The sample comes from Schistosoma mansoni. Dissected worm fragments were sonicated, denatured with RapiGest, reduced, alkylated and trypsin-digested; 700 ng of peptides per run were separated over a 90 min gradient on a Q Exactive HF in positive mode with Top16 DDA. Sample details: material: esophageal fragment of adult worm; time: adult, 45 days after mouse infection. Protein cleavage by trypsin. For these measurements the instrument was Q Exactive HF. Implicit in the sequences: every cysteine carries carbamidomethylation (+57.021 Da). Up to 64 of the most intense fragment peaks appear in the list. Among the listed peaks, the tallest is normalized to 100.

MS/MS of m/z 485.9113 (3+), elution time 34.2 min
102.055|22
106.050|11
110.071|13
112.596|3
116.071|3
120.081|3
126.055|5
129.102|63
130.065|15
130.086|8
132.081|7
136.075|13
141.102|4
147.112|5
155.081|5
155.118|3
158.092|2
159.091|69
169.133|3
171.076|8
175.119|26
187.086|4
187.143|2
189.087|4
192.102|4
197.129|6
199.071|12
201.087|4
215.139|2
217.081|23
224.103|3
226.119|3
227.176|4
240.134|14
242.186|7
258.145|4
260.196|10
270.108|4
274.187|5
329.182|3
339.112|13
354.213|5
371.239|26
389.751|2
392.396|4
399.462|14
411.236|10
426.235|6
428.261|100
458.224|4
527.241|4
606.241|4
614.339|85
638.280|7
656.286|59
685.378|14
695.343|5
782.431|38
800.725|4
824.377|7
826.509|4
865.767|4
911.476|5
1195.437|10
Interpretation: ESAEKEPAWGPVR
Confidence: 99%
Formula: C64H98N18O21; Calculated monoisotopic mass: 1454.7154 Da; Precursor error: -2.3 ppm; Intensity explained: 68%; Cleavages seen: 9 of 12; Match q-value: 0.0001; Residues the ladder does not order: E1-S2, A3-K5
Fragment annotation: [(102.055, "a(1)"), (155.081, "internal GP"), (158.092, "y(1)-17"), (159.091, "immonium W"), (169.133, "internal PV-28"), (175.119, "y(1)"), (189.087, "a(2)"), (197.129, "internal PV"), (199.071, "b(2)-18"), (201.087, "internal AE"), (217.081, "b(2)"), (240.134, "internal EK-18"), (258.145, "internal EK"), (270.108, "b(3)-18"), (274.187, "y(2)"), (329.182, "internal AEK"), (354.213, "y(3)-17"), (371.239, "y(3)"), (411.236, "y(4)-17"), (426.235, "internal KEPA"), (428.261, "y(4)"), (458.224, "internal AEKE"), (527.241, "b(5)-18"), (614.339, "y(5)"), (656.286, "b(6)-18"), (685.378, "y(6)"), (782.431, "y(7)"), (824.377, "b(8)-18"), (911.476, "y(8)")]